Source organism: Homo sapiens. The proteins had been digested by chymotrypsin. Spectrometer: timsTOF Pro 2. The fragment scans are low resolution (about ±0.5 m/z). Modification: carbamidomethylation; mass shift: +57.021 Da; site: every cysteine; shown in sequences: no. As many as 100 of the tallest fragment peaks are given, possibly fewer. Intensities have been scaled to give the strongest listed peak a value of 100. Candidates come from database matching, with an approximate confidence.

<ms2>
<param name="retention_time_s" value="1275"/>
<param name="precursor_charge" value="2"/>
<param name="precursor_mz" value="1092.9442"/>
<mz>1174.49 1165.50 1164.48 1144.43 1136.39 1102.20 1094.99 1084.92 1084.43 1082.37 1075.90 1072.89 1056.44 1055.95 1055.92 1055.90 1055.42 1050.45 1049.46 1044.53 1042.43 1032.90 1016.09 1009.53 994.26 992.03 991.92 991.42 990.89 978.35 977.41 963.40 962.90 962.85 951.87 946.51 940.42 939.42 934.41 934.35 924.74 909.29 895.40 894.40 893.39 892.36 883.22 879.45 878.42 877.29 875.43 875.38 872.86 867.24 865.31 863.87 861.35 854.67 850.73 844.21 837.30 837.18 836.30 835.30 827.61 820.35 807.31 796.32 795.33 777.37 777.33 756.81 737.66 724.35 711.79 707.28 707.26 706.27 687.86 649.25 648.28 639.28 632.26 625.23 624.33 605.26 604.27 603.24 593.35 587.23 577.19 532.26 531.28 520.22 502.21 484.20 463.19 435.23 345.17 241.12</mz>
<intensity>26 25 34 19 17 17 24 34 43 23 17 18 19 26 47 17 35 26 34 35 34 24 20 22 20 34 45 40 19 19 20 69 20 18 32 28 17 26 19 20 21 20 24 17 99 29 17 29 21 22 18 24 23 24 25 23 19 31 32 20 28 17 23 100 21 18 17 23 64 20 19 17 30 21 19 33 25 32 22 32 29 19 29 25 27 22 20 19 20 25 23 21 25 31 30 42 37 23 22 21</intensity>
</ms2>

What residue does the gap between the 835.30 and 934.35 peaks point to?
Subtraction gives 99.05, which matches the residue mass of valine (V) (99.07).

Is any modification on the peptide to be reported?
None.

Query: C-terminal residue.
Glycine, symbol G.

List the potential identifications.
EKDYEEVGVDSVEGEGEEEG, firm

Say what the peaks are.
y4 at 463.19, y5 at 520.22, y6 at 649.25, y7 at 706.27, y8 at 835.30, y9 at 934.35, y11 at 1136.39, b7 at 893.39, b9 at 1049.46, b10 at 1164.48, b19^2+ at 1055.42, y5-18 at 502.21, b2-17 at 241.12, b5-17 at 648.28, b6-17 at 777.37, b7-18 at 875.38, a3 at 345.17, parent-17^2+ at 1084.92, y8 isotope at 836.30, b7 isotope at 894.40, b9 isotope at 1050.45, b10 isotope at 1165.50